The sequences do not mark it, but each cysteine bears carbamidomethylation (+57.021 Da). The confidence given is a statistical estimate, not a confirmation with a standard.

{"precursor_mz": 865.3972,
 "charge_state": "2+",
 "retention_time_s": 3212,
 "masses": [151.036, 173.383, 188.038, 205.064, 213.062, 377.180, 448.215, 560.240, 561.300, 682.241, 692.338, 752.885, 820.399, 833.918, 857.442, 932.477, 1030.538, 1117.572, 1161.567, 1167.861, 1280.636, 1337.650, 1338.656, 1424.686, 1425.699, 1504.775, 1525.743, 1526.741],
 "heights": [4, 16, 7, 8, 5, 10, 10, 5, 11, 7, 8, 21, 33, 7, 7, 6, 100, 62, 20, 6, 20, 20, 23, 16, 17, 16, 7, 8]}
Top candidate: GM(+15.99)TSGYSPIGAMLASDR
Match probability: 99%
Also possible: none close
Monoisotopic mass: 1728.7811 Da; Error: -0.7 ppm; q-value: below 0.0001; Protein match: L-lysine--8-amino-7-oxononanoate transaminase (bioK1, A0A0D8FYE0); Organism: Ferrimicrobium acidiphilum
Assigned peaks:
1030.54: y10
1117.57: y11
820.40: y8
1338.66: y13 M+1
1337.65: y13
1280.64: y12
1425.70: y14 M+1
1424.69: y14
561.30: y5
448.22: y4
377.18: y3
1526.74: y15 M+1
692.34: y6
205.06: b2
682.24: b7-H2O
1525.74: y15

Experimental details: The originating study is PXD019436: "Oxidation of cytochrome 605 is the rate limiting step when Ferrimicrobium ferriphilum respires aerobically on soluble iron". The biological material was derived from Ferrimicrobium acidiphilum DSM 19497. Experimental condition: strain: DSM 19497; material: cells. The digest was prepared with trypsin. Run on Orbitrap Fusion, fragmented with HCD.